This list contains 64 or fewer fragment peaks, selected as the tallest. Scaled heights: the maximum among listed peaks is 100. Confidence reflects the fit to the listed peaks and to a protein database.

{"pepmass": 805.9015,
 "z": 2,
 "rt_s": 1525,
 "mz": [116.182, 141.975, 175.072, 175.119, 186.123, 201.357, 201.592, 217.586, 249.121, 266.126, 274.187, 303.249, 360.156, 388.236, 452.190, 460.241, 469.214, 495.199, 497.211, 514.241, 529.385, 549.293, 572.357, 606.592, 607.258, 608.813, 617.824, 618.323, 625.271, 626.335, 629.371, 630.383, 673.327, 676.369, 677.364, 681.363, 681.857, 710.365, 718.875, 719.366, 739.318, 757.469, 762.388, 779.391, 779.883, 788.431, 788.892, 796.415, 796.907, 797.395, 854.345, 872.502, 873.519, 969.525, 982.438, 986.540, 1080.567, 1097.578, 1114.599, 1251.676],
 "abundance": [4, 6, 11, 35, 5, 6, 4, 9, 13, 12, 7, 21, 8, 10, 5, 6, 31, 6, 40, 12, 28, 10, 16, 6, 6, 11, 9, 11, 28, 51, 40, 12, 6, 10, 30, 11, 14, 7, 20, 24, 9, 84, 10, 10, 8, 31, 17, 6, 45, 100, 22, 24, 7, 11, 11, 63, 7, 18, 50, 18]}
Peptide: SSGQHQNDKGK[Propionyl]NVR
Assignment confidence: 90%
Formula: C64H107N25O24; Monoisotopic mass: 1609.7921 Da; Share of listed intensity explained: 74%; Backbone bonds with an ion: 12 of 13; From protein: Basigin (BSG, P35613); Residues: 367-380; Species: Homo sapiens; Neutral mass: 1609.788 Da
Fragment annotation: 175.119 is y1 | 274.187 is y2 | 388.236 is y3 | 572.357 is y4 | 629.371 is y5 | 757.469 is y6 | 872.502 is y7 | 986.540 is y8 | 1114.599 is y9 | 1251.676 is y10 | 626.335 is y10^2 | 718.875 is y12^2 | 762.388 is y13^2 | 175.072 is b2 | 360.156 is b4 | 497.211 is b5 | 625.271 is b6 | 739.318 is b7 | 854.345 is b8 | 982.438 is b9 | 969.525 is y8-NH3 | 1097.578 is y9-NH3 | 549.293 is y9-NH3^2 | 617.824 is y10-NH3^2 | 681.363 is y11-H2O^2 | 681.857 is y11-NH3^2 | 710.365 is y12-NH3^2 | 607.258 is b6-H2O | 469.214 is a5 | 796.907 is precursor-H2O^2 | 797.395 is precursor-NH3^2 | 266.126 is internal-QH | 495.199 is internal-HQND | 618.323 is y10-NH3^2 isotope

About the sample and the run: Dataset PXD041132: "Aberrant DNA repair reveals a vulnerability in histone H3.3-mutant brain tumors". In terms of species, the sample is from Homo sapiens. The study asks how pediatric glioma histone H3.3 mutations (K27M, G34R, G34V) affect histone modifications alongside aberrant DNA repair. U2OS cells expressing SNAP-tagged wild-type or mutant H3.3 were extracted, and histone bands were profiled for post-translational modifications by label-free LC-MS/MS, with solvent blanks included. Sample conditions: strain: U2OS; material: cells (histone gel bands from total extract). Proteolysis: trypsin. Tandem mass spectra were obtained on Q Exactive HF by means of HCD fragmentation.